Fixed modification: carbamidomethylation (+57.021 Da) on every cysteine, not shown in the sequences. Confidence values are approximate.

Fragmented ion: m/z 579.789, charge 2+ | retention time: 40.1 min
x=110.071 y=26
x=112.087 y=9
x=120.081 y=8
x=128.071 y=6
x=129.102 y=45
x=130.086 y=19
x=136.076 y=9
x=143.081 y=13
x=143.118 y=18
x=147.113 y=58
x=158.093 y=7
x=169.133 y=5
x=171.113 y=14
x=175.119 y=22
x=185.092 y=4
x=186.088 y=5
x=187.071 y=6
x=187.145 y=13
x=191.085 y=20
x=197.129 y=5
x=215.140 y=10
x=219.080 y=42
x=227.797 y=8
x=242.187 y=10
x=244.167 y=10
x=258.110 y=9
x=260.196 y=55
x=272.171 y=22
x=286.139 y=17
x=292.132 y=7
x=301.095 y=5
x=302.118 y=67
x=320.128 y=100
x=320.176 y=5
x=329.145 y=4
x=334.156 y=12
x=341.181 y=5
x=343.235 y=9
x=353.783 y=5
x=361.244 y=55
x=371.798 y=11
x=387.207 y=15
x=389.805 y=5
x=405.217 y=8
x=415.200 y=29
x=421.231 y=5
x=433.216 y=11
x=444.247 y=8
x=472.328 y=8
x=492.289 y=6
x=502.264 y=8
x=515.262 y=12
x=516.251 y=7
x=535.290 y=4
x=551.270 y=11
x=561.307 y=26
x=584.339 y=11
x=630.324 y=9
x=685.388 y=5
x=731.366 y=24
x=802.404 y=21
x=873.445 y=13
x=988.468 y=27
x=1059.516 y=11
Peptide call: VADAATQTEPR
Confidence in the match: 0.99
Alternatives: none
Formula: C47H79N15O19; Calculated monoisotopic mass: 1157.5677 Da; Cleavages seen: 9 of 10
Peak assignments:
x=110.071 y=26 = unassigned
x=112.087 y=9 = Imm-R-NH3
x=120.081 y=8 = unassigned
x=128.071 y=6 = unassigned
x=129.102 y=45 = unassigned
x=130.086 y=19 = unassigned
x=136.076 y=9 = unassigned
x=143.081 y=13 = unassigned
x=143.118 y=18 = a2
x=147.113 y=58 = unassigned
x=158.093 y=7 = y1-NH3
x=169.133 y=5 = unassigned
x=171.113 y=14 = b2
x=175.119 y=22 = y1
x=185.092 y=4 = unassigned
x=186.088 y=5 = unassigned
x=187.071 y=6 = unassigned
x=187.145 y=13 = unassigned
x=191.085 y=20 = unassigned
x=197.129 y=5 = unassigned
x=215.140 y=10 = unassigned
x=219.080 y=42 = unassigned
x=227.797 y=8 = unassigned
x=242.187 y=10 = unassigned
x=244.167 y=10 = unassigned
x=258.110 y=9 = unassigned
x=260.196 y=55 = unassigned
x=272.171 y=22 = y2
x=286.139 y=17 = b3
x=292.132 y=7 = unassigned
x=301.095 y=5 = unassigned
x=302.118 y=67 = unassigned
x=320.128 y=100 = unassigned
x=320.176 y=5 = unassigned
x=329.145 y=4 = unassigned
x=334.156 y=12 = unassigned
x=341.181 y=5 = unassigned
x=343.235 y=9 = unassigned
x=353.783 y=5 = unassigned
x=361.244 y=55 = unassigned
x=371.798 y=11 = unassigned
x=387.207 y=15 = unassigned
x=389.805 y=5 = unassigned
x=405.217 y=8 = unassigned
x=415.200 y=29 = unassigned
x=421.231 y=5 = unassigned
x=433.216 y=11 = unassigned
x=444.247 y=8 = unassigned
x=472.328 y=8 = unassigned
x=492.289 y=6 = unassigned
x=502.264 y=8 = y4
x=515.262 y=12 = unassigned
x=516.251 y=7 = unassigned
x=535.290 y=4 = unassigned
x=551.270 y=11 = unassigned
x=561.307 y=26 = unassigned
x=584.339 y=11 = unassigned
x=630.324 y=9 = y5
x=685.388 y=5 = unassigned
x=731.366 y=24 = y6
x=802.404 y=21 = y7
x=873.445 y=13 = y8
x=988.468 y=27 = y9
x=1059.516 y=11 = y10

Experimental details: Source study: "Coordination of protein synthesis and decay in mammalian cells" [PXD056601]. Organism: Mus musculus. Peptides were generated by digestion with trypsin. Instrument and fragmentation method: Orbitrap Exploris 480, HCD.